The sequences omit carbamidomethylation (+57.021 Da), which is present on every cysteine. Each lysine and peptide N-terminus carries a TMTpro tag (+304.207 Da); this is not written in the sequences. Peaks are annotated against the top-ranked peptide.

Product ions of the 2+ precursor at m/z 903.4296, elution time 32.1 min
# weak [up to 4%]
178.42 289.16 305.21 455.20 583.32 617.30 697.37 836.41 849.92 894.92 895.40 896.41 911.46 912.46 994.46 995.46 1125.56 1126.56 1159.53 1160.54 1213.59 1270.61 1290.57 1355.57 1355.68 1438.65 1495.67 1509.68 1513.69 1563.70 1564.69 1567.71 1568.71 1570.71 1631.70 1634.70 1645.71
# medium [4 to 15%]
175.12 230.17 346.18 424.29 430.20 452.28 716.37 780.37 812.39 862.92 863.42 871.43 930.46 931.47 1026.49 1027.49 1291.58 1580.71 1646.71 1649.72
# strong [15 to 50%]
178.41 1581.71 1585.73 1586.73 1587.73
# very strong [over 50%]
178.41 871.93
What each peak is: y1 +R at 175.12 | y2 +N at 289.16 | y7 at 780.37 | y8 +D at 895.40 | y9 +V at 994.46 | b1 +F at 452.28 | b2 +M at 583.32 | b3 +N at 697.37 | b4 +D at 812.39 | b5 +V at 911.46 | b6 +D at 1026.49 | b7 +V at 1125.56 | y6-CH4SO at 617.30 | y7-CH4SO at 716.37 | y9-CH4SO at 930.46 | y11-CH4SO at 1159.53 | y12-CH4SO at 1290.57 | a1 at 424.29 | p-CH4SO(2+) at 871.43 | p-NH3(2+) at 894.92 | whole tag at 305.21 | b5 iso1 at 912.46 | y9-CH4SO iso1 at 931.47 | b6 iso1 at 1027.49 | b7 iso1 at 1126.56
Likeliest peptide: FMNDVDVSGTM[Oxidation]NR
Assignment confidence: 0.90
Could also be: none found
PTMs: oxidation on M11 | Theoretical neutral mass: 1804.8409 Da | Intensity explained: 24% | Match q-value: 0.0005 | Protein match: Heat shock 70 kDa protein 4 (HSPA4, P34932) | Protein's organism: Homo sapiens | Termini: one end was not made by the enzyme | Residues the ladder does not order: S8-M11

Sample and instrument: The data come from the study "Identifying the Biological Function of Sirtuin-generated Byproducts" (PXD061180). In terms of species, the sample is from Homo sapiens. The sample: strain: HCT116; material: cell lysate; extract: soluble fraction after 48-58 °C heat gradient; multiplexed treatments: water control, O-acetyl-ADP-ribose, ADP-ribose, nicotinamide, NAD, AMP (1 mM each). The peptides result from digestion with trypsin. Instrument: Orbitrap Fusion Lumos; fragmentation: HCD.